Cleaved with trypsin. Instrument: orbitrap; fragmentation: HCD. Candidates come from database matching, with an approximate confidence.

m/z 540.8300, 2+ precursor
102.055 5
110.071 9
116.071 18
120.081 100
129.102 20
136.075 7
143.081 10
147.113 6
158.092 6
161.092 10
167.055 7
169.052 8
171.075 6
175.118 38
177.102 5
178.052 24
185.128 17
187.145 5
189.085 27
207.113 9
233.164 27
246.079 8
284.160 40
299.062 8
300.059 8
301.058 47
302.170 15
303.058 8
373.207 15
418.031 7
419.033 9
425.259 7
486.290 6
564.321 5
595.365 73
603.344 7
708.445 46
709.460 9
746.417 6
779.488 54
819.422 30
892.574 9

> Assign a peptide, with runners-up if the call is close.
STIALGLLHR (very likely)

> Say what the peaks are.
175.118 [y(1)], 425.259 [y(3)], 595.365 [y(5)], 708.445 [y(6)], 779.488 [y(7)], 892.574 [y(8)], 189.085 [b(2)], 302.170 [b(3)], 373.207 [b(4)], 486.290 [b(5)], 158.092 [y(1)-NH3], 171.075 [b(2)-H2O], 284.160 [b(3)-H2O], 161.092 [a(2)], 185.128 [internal-IA], 110.071 [imm H]

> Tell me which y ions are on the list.
y1, y3, y5, y6, y7 and y8.